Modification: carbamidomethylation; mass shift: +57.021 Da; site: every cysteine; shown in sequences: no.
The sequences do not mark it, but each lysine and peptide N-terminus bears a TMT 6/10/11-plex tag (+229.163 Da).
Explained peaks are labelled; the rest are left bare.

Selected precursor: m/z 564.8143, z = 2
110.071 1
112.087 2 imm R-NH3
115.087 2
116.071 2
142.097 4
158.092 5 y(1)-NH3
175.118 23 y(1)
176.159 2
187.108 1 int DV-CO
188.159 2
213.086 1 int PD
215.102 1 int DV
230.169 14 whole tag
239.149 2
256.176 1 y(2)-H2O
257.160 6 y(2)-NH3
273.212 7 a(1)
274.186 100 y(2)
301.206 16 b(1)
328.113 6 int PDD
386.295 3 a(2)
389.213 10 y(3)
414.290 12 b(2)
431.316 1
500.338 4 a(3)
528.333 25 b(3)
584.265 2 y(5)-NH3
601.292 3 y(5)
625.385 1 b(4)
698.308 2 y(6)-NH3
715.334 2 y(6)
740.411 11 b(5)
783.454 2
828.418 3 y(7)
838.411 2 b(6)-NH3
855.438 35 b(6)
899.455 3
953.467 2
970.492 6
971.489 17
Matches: {"ALNPDDVR": "firm, 99%"}
Elemental formula: C45[13C]4H82N13[15N]O16 | Share of listed intensity explained: 87% | Protein: Tudor domain-containing protein (NEMVEDRAFT_v1g246510, A7SP53) | Protein positions: 806-813 | Species: Nematostella vectensis | Neutral mass: 1127.614 Da | Residues whose order the peaks leave open: none

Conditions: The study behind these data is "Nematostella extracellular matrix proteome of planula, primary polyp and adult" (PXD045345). The origin of the sample is Nematostella vectensis. Recorded for this sample: material: decellularized mesoglea (extracellular matrix). Protease used: trypsin. The mass spectrometer used for acquisition was Q Exactive.